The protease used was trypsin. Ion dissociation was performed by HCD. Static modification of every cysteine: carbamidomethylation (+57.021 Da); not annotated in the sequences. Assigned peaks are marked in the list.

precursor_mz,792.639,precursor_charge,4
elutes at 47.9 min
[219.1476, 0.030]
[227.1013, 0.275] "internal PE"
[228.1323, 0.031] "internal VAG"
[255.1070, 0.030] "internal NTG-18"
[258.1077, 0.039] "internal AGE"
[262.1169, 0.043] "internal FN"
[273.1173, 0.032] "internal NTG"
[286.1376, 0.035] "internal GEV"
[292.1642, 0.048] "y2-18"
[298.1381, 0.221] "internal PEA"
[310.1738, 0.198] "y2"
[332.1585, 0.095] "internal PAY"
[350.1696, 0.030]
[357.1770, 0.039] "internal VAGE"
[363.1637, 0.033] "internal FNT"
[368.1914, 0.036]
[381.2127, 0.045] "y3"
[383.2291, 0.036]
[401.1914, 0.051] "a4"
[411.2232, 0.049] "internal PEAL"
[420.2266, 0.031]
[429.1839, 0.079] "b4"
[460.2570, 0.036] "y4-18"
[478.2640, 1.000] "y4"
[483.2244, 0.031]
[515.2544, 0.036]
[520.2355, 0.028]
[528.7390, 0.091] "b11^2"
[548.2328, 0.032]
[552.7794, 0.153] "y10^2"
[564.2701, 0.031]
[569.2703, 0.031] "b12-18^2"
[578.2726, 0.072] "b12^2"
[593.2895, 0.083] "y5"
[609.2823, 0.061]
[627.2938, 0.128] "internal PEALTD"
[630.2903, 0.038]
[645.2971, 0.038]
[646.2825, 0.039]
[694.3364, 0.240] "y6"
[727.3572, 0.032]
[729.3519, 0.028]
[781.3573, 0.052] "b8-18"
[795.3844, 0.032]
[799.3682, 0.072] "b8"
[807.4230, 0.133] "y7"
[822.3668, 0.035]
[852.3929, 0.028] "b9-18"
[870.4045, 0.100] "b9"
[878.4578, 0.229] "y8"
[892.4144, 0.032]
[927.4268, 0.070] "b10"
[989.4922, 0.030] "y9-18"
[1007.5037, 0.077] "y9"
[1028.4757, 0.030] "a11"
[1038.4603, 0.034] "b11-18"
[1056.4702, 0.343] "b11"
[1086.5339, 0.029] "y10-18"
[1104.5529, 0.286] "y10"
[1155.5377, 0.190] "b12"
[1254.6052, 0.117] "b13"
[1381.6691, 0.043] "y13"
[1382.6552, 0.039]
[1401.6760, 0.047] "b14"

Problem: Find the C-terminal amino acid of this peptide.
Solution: K = lysine.

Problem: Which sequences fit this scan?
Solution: {"SFGHPSSVAGEVVFNTGLGGYPEALTDPAYK": "99%"}

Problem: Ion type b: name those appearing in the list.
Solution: b4, b8, b9, b10, b11, b12, b13 and b14.

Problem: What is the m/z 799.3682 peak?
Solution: That peak, m/z 799.3682, is b8: the first 8 residues (SFGHPSSV), charge 1+.